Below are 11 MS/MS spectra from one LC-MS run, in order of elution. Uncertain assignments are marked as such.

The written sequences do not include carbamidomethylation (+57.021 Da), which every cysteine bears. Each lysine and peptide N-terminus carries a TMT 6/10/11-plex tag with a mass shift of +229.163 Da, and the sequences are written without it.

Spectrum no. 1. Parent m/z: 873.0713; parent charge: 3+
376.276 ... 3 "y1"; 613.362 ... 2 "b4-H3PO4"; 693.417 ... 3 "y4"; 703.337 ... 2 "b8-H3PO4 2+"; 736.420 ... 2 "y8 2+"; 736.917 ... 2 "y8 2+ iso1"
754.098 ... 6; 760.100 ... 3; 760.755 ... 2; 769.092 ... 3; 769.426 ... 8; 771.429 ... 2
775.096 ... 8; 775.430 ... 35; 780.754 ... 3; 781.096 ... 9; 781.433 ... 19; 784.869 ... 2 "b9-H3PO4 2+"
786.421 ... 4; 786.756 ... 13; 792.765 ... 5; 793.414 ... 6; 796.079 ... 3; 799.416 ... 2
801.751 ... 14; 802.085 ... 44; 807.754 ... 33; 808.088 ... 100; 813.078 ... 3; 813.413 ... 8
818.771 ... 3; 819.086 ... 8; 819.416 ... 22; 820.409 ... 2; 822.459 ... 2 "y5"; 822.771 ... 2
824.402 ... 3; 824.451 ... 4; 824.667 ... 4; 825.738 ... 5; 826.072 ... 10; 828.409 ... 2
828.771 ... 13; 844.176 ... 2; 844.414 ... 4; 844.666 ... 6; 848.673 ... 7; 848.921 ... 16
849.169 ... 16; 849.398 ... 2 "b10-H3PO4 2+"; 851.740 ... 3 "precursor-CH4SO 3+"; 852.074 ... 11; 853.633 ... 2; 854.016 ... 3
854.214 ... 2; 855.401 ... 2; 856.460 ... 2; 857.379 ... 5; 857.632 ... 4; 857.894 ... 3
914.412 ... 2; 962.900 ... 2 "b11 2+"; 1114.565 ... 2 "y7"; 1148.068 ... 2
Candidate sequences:
  S[+79.9663]RASS[+79.9663]TS[+79.9663]KYEEGM[+15.9949]LK 20%
  SRAS[+79.9663]S[+79.9663]TS[+79.9663]KYEEGM[+15.9949]LK 20%
  S[+79.9663]RASS[+79.9663]T[+79.9663]SKYEEGM[+15.9949]LK 10%
  S[+79.9663]RASST[+79.9663]S[+79.9663]KYEEGM[+15.9949]LK 10%
The site of the modification is ambiguous.

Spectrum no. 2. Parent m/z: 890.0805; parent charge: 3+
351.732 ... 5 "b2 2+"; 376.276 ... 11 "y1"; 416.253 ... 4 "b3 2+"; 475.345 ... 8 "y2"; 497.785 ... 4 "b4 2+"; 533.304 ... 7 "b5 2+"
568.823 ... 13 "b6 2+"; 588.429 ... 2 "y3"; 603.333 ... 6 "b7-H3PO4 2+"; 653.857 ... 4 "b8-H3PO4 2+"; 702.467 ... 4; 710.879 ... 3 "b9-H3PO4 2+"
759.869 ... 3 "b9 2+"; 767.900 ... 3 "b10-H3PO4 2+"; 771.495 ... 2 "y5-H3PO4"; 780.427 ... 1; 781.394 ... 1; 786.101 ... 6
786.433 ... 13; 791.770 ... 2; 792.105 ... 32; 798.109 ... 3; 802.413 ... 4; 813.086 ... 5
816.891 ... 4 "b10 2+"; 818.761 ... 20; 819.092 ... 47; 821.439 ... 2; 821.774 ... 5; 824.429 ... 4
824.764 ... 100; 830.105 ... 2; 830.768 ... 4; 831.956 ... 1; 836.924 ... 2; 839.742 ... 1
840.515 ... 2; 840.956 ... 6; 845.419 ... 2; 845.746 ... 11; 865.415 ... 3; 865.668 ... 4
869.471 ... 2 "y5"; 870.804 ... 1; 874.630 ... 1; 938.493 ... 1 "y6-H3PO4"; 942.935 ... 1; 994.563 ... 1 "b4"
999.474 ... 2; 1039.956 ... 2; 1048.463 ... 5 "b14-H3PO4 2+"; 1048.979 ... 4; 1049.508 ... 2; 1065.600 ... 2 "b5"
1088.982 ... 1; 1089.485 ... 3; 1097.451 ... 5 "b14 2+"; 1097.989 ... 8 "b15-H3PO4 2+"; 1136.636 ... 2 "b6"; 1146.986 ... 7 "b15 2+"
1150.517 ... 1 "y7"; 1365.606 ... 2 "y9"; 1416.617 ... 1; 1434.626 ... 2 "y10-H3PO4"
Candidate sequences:
  KDEYAAS[+79.9663]TNNS[+79.9663]S[+79.9663]NLVK 98%
Intensity explained: 27%

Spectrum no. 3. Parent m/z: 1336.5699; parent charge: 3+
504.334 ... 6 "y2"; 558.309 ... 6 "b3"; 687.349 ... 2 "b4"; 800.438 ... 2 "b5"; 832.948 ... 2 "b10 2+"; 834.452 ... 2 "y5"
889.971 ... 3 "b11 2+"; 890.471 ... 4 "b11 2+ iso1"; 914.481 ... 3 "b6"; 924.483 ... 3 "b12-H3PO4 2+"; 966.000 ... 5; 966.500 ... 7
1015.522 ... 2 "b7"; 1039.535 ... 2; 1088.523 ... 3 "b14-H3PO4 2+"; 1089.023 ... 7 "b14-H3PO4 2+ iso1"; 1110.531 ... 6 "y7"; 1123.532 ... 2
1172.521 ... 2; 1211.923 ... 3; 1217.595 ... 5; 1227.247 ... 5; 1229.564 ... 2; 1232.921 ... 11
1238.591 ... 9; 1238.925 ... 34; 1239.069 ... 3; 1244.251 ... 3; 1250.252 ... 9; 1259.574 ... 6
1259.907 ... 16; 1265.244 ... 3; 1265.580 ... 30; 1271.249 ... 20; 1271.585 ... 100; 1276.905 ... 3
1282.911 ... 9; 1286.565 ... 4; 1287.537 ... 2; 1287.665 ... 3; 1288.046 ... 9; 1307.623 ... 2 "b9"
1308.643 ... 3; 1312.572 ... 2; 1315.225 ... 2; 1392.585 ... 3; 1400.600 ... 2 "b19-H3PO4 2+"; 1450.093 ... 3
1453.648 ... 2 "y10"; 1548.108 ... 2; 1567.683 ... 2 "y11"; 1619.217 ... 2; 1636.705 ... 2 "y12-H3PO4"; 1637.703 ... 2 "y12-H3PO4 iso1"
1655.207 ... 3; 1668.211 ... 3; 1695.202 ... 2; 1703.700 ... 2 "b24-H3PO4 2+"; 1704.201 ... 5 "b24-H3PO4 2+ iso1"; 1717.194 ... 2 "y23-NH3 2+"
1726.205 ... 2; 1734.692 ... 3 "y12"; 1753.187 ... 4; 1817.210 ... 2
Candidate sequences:
  NVDEINTYEKNS[+79.9663]T[+79.9663]FS[+79.9663]NNNDM[+15.9949]ETNDQK 90%
Intensity explained: 18%

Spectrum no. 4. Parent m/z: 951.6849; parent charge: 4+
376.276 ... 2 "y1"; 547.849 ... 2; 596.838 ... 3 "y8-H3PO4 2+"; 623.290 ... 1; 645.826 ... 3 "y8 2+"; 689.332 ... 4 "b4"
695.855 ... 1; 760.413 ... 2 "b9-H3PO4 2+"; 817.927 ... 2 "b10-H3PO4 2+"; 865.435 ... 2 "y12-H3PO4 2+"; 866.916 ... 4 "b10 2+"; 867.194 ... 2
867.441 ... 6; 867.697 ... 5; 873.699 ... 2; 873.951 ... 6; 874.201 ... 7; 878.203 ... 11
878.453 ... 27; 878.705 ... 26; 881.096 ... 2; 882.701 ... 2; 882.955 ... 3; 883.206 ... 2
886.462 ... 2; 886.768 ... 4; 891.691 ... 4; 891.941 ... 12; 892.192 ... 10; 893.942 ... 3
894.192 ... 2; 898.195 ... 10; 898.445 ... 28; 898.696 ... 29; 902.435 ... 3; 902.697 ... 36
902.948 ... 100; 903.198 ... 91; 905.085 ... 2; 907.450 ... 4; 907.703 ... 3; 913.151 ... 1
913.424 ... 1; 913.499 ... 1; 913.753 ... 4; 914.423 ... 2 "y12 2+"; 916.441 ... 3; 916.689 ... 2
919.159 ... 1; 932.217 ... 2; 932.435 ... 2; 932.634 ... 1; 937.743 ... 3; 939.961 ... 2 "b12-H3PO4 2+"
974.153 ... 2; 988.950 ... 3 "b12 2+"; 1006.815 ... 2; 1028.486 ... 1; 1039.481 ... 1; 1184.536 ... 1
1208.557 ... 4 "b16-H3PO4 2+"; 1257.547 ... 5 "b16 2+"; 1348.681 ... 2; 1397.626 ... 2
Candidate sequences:
  NETDYIKQS[+79.9663]DEDYEMNPS[+79.9663]ITS[+79.9663]LRK 45%
  NETDYIKQS[+79.9663]DEDYEMNPS[+79.9663]IT[+79.9663]SLRK 20%
  NETDYIKQS[+79.9663]DEDYEMNPSIT[+79.9663]S[+79.9663]LRK 15%
The site of the modification is ambiguous.

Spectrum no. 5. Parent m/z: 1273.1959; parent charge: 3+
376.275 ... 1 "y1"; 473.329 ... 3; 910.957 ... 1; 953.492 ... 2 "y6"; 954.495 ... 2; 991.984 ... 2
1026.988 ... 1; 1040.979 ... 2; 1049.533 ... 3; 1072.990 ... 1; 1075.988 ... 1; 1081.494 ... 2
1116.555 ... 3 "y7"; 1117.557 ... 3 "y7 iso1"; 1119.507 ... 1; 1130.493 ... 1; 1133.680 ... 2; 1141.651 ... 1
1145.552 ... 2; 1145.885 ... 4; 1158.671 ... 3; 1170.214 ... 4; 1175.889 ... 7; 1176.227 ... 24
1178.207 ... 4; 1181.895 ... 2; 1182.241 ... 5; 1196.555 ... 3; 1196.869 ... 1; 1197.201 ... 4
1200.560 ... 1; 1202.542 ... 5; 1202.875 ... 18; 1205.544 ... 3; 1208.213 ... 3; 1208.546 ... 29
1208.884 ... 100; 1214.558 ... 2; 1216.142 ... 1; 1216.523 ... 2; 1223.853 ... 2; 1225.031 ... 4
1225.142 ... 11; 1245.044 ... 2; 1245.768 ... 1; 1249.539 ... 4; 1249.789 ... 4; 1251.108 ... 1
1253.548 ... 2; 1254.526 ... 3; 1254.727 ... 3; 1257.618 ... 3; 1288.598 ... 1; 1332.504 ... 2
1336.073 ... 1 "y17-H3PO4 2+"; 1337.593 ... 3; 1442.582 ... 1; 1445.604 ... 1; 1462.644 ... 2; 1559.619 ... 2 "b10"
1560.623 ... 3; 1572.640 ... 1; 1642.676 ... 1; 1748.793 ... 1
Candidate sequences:
  YSENYYS[+79.9663]DIDKYS[+79.9663]NCT[+79.9663]YNYNGEK 20%
  YS[+79.9663]ENYYSDIDKYS[+79.9663]NCT[+79.9663]YNYNGEK 5%
The site of the modification is ambiguous.

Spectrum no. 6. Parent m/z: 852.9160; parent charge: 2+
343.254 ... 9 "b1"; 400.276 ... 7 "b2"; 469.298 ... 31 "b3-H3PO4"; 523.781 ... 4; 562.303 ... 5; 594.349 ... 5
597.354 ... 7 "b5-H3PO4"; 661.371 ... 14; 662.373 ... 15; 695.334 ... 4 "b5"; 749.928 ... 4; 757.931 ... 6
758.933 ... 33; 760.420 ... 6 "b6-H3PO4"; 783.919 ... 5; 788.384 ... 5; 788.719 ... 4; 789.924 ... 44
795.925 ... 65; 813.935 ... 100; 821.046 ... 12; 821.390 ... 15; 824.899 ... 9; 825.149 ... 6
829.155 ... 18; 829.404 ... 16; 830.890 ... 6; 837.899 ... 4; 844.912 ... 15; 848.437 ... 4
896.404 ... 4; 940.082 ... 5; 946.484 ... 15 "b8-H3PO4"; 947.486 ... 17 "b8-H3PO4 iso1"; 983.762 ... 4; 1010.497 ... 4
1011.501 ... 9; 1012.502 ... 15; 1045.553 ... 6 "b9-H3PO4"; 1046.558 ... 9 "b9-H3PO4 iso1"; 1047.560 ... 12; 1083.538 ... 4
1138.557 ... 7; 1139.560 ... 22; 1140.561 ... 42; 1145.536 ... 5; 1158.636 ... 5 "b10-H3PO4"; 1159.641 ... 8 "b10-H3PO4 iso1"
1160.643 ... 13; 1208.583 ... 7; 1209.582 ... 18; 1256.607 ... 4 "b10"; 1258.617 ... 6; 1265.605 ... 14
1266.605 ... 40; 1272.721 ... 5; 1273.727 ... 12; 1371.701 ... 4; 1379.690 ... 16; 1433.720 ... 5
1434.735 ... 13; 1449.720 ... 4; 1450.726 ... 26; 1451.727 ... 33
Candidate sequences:
  LGS[+79.9663]GAYGEVLLCR selected as M+1 90%
Intensity explained: 15%

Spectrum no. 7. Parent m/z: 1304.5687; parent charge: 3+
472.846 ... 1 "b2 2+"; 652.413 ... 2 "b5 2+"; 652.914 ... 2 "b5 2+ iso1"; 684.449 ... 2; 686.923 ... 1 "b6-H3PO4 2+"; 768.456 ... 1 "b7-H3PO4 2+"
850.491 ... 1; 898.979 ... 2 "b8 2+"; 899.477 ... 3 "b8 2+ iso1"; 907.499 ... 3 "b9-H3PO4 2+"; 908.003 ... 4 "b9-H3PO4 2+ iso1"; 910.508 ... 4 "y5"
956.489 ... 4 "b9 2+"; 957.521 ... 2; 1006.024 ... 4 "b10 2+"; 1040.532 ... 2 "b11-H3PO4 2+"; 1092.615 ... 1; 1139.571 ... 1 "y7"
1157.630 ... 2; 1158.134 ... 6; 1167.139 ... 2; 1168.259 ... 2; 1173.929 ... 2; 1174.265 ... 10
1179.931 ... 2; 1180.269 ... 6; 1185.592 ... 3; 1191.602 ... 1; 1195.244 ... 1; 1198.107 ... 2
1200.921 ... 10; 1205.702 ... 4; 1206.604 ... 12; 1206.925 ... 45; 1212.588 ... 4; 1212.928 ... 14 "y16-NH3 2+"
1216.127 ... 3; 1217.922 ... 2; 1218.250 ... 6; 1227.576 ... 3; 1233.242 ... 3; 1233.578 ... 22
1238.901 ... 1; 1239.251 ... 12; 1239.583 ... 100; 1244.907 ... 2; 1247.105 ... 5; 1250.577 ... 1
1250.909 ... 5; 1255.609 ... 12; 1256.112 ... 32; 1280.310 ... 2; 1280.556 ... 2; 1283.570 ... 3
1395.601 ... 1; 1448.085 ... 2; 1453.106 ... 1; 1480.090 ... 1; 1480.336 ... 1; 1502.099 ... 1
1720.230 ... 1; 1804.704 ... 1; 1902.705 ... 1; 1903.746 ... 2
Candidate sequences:
  KKETES[+79.9663]YYDVS[+79.9663]S[+79.9663]M[+15.9949]NS[+79.9663]NDLYEEK 80%
  KKET[+79.9663]ESYYDVS[+79.9663]S[+79.9663]M[+15.9949]NS[+79.9663]NDLYEEK 5%
The site of the modification is ambiguous.

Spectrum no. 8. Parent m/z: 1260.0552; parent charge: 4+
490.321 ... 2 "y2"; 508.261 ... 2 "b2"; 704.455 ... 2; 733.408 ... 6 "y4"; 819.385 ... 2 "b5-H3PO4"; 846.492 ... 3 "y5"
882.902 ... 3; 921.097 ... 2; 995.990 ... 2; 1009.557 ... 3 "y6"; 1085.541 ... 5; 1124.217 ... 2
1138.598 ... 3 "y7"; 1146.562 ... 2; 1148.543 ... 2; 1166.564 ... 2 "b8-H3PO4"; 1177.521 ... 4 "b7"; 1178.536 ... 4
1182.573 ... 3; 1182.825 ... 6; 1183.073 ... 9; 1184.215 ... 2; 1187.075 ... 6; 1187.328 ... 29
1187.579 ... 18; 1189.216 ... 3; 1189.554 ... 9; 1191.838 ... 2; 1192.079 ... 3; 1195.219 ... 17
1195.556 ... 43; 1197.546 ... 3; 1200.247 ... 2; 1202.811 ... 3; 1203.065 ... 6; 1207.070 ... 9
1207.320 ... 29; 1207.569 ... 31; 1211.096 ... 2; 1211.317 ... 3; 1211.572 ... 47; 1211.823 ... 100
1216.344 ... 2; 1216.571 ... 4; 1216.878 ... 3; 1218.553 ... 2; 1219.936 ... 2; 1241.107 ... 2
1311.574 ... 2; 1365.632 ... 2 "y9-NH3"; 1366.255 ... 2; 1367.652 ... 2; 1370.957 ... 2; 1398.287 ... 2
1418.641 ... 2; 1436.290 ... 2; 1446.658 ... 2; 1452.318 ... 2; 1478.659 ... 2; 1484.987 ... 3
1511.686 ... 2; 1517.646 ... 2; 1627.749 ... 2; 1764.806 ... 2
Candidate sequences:
  YDNQS[+79.9663]FLSTGS[+79.9663]DKYGEQENS[+79.9663]VLLHDEEDEYINENK 25%
  YDNQS[+79.9663]FLST[+79.9663]GSDKYGEQENS[+79.9663]VLLHDEEDEYINENK 15%
  YDNQS[+79.9663]FLST[+79.9663]GS[+79.9663]DKYGEQENSVLLHDEEDEYINENK 10%
  YDNQS[+79.9663]FLS[+79.9663]TGSDKYGEQENS[+79.9663]VLLHDEEDEYINENK 10%
The site of the modification is ambiguous.

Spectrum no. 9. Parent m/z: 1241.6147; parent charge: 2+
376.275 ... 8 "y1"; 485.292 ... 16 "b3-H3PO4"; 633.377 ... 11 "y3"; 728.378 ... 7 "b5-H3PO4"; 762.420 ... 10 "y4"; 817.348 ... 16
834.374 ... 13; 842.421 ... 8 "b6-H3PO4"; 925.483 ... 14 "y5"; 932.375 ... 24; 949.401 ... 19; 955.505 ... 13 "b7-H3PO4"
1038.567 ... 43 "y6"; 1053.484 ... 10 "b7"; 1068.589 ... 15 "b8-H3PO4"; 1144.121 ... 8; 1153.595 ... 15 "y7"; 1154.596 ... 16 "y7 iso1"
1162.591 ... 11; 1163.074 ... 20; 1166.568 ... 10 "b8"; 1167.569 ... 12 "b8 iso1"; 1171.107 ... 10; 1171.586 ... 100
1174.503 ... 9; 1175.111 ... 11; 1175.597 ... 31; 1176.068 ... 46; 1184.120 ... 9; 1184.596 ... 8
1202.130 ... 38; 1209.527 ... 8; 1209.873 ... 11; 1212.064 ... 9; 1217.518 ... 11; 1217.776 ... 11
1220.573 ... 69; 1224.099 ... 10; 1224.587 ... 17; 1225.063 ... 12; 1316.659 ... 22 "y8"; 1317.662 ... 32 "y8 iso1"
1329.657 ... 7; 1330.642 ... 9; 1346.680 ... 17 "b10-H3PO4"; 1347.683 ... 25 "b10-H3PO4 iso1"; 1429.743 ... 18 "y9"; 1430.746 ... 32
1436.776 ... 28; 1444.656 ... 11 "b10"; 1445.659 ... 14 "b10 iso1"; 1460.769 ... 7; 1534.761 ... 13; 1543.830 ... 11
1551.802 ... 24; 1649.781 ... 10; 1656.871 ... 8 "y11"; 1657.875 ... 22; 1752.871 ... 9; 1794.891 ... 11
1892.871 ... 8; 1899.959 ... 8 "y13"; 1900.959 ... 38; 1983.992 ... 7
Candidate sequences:
  TAT[+79.9663]NENIIYDLYEQEK 55%
  T[+79.9663]ATNENIIYDLYEQEK 45%
The site of the modification is ambiguous.

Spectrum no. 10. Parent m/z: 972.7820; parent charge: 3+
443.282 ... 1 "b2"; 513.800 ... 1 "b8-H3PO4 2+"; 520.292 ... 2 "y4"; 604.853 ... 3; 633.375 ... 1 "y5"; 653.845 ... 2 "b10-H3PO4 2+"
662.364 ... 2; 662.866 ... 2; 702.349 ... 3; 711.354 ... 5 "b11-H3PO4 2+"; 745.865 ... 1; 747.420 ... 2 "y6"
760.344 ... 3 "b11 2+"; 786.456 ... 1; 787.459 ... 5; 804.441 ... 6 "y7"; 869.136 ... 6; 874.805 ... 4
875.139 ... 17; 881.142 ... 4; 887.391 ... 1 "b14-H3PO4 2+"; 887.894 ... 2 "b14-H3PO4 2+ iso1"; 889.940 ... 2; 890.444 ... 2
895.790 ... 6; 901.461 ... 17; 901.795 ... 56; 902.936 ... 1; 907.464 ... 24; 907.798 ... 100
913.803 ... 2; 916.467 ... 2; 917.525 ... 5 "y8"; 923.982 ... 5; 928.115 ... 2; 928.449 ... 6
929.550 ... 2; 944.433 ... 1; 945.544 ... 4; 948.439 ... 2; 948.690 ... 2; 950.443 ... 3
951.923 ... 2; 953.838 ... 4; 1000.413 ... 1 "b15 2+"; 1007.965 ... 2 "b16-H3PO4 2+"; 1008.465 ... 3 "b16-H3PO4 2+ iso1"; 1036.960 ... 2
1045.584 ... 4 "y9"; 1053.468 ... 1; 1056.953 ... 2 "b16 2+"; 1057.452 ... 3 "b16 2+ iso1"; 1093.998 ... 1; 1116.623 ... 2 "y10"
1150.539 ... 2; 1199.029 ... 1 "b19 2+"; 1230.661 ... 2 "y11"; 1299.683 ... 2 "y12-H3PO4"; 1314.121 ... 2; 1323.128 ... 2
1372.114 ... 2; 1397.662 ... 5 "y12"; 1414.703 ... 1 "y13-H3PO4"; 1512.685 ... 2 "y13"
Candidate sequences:
  NVGTLSRS[+79.9663]S[+79.9663]IDS[+79.9663]NAQLGNITMLR 35%
  NVGTLS[+79.9663]RSS[+79.9663]IDS[+79.9663]NAQLGNITMLR 25%
  NVGT[+79.9663]LSRSS[+79.9663]IDS[+79.9663]NAQLGNITMLR 15%
  NVGTLS[+79.9663]RS[+79.9663]SIDS[+79.9663]NAQLGNITMLR 10%
The site of the modification is ambiguous.

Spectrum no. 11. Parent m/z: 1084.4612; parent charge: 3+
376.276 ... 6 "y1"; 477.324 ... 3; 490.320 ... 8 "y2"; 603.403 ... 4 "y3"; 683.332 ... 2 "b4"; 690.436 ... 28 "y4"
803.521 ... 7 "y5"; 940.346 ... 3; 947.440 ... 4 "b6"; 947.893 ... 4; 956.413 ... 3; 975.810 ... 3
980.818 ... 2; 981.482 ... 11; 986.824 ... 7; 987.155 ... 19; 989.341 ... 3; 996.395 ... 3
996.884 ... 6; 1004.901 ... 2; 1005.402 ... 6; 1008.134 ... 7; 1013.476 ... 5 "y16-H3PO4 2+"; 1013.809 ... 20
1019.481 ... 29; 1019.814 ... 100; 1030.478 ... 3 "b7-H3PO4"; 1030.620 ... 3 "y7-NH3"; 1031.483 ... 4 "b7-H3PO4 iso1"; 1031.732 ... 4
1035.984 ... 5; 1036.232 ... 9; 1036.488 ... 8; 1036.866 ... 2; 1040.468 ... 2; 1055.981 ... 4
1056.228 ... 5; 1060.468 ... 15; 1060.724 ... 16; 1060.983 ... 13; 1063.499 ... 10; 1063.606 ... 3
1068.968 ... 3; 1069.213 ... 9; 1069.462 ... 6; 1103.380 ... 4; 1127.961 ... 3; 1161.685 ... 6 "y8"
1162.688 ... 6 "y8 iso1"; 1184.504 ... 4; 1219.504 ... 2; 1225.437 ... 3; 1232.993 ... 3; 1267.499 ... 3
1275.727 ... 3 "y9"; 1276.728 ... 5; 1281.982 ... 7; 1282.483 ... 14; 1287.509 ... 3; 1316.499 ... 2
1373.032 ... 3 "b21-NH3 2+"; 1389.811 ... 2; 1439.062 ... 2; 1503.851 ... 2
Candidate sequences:
  DNSHTYT[+79.9663]S[+79.9663]S[+79.9663]GDDNLNNPFISLNK 70%
  DNSHT[+79.9663]YTS[+79.9663]S[+79.9663]GDDNLNNPFISLNK 10%
The site of the modification is ambiguous.

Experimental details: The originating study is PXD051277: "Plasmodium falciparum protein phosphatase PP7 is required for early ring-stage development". Species of origin: Plasmodium falciparum 3D7. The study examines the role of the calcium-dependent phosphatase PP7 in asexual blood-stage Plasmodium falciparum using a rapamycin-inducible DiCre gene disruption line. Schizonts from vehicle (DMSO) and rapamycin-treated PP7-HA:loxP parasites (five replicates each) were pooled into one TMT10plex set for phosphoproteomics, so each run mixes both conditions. Recorded for this sample: strain: 3D7 DiCre PP7-HA:loxP; material: schizonts (saponin-lysed parasite pellet); medium: RPMI 1640 with Albumax II in human erythrocytes; extract: SMOAC phosphopeptide enrichment, basic reversed-phase fractionation; tmt channels: vehicle (DMSO) vs rapamycin-induced PP7 disruption, 5 each; fraction: fraction 4. Protease for the digest: trypsin. Instrument: Orbitrap Eclipse; fragmentation: CID.